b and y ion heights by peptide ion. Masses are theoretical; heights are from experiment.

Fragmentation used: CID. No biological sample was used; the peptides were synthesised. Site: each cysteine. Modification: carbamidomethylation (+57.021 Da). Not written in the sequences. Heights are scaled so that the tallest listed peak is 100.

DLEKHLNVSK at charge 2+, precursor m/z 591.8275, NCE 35
229.118,11 <b2>
234.145,15 <y2>
333.213,7 <y3>
349.203,5 <y6++>
358.161,13 <b3>
413.251,13 <y7++>
425.725,5 <b7++>
447.256,22 <y4>
475.259,7 <b8++>
477.772,19 <y8++>
486.256,5 <b4>
518.775,13 <b9++>
534.314,56 <y9++>
560.340,40 <y5>
623.315,2 <b5>
697.399,100 <y6>
736.399,19 <b6>
825.494,29 <y7>
850.442,11 <b7>
949.510,34 <b8>
954.537,13 <y8>
1036.542,20 <b9>

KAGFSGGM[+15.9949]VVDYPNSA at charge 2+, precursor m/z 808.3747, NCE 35
388.183,52 <y4>
404.229,1 <b4>
491.261,2 <b5>
533.255,3 <b11++>
551.246,25 <y5>
605.304,2 <b7>
614.787,2 <b12++>
663.313,4 <b13++>
666.273,11 <y6>
720.335,14 <b14++>
752.340,7 <b8>
763.851,38 <b15++>
765.341,10 <y7>
851.408,13 <b9>
864.410,4 <y8>
950.476,38 <b10>
1065.503,33 <b11>
1068.467,1 <y10>
1125.488,2 <y11>
1212.520,3 <y12>
1228.567,100 <b12>
1416.610,1 <y14>

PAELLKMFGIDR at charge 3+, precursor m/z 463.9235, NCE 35
169.097,12 <b2>
175.119,12 <y1>
230.629,1 <y4++>
290.146,5 <y2>
298.140,13 <b3>
304.164,6 <y5++>
326.705,2 <b6++>
369.684,19 <y6++>
392.225,18 <b7++>
403.230,17 <y3>
411.224,15 <b4>
433.731,12 <y7++>
460.251,17 <y4>
490.273,14 <y8++>
494.270,2 <b9++>
524.308,23 <b5>
546.815,18 <y9++>
550.812,1 <b10++>
607.320,47 <y5>
608.326,27 <b11++>
611.337,100 <y10++>
646.855,82 <y11++>
652.403,15 <b6>
738.360,20 <y6>
783.443,4 <b7>
866.455,2 <y7>
979.539,1 <y8>

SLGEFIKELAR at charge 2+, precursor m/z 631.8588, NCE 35
201.123,8 <b2>
246.156,8 <y2>
258.145,9 <b3>
308.692,4 <y5++>
359.240,29 <y3>
387.187,7 <b4>
388.221,12 <b7++>
438.769,19 <y7++>
452.742,3 <b8++>
488.283,47 <y4>
503.290,14 <y8++>
509.284,4 <b9++>
531.801,100 <y9++>
534.256,13 <b5>
544.803,4 <b10++>
588.343,25 <y10++>
616.378,84 <y5>
647.340,7 <b6>
729.462,54 <y6>
775.435,4 <b7>
876.530,60 <y7>
904.477,17 <b8>
1005.573,5 <y8>
1017.562,7 <b9>
1062.594,33 <y9>
1088.599,8 <b10>